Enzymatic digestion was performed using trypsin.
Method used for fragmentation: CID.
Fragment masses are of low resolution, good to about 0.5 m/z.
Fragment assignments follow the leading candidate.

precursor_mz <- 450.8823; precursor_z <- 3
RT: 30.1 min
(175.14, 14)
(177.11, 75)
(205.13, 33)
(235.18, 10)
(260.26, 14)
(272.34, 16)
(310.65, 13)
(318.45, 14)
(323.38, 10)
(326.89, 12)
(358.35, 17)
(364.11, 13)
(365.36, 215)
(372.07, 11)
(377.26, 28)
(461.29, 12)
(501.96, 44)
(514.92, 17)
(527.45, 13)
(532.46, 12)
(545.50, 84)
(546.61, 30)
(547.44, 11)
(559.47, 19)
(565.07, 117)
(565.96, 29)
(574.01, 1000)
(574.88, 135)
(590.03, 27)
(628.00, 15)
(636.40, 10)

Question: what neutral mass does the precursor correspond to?
With 1.00728 as the proton mass, (m/z − 1.00728) × 3 = 1349.625 Da.

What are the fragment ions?
- a2, 177.11
- b2, 205.13
- y9++, 501.96
- y10++, 545.50
- y11-H2O++ or y5, 565.07
- y11++, 574.01

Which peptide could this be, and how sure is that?
GFGSDNHAGVHPR 0.99